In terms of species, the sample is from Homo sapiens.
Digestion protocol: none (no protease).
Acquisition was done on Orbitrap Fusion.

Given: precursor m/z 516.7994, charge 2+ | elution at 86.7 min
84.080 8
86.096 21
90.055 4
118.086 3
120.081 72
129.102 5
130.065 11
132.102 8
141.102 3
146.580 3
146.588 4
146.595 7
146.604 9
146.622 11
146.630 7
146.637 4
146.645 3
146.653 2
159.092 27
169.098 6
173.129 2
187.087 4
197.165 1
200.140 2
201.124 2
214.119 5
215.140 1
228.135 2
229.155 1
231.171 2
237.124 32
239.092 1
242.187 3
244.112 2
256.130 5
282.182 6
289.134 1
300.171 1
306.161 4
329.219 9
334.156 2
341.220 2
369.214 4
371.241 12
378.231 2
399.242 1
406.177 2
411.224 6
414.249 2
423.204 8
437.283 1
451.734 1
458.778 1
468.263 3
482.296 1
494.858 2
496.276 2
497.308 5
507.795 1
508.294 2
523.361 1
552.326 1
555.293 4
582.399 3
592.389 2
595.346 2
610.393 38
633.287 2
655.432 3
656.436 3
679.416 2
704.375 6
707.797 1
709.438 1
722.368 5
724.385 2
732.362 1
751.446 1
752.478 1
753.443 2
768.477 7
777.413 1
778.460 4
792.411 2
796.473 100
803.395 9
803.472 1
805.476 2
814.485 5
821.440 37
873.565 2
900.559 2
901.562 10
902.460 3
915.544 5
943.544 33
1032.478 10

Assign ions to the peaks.
90.06 (y1 +A), 237.12 (y2 +F), 423.20 (y3 +W), 704.38 (y6 +PAL), 242.19 (b2 +KL), 329.22 (b3 +S), 497.31 (b5 +PA), 610.39 (b6 +L), 796.47 (b7 +W), 943.54 (b8 +F), 592.39 (b6-H2O), 778.46 (b7-H2O), 582.40 (a6), 768.48 (a7), 915.54 (a8), 507.80 (precursor-H2O++), 141.10 (int. PA-CO), 169.10 (int. PA), 173.13 (int. LS-CO), 201.12 (int. LS), 256.13 (int. SPA), 282.18 (int. PAL), 300.17 (int. LW), 306.16 (int. WF-CO), 334.16 (int. WF), 369.21 (int. LSPA), 468.26 (int. PALW), 84.08 (K-NH3 immonium), 86.10 (L/I immonium), 120.08 (F immonium), 159.09 (W immonium)

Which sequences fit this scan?
KLSPALWFA
How sure: very high, 99%
Next best: none

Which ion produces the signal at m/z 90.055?
m/z 90.055: y1, the last residue (A), charge 1+.

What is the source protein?
Sphingosine 1-phosphate receptor 5 (S1PR5, Q9H228), residues 102 to 110.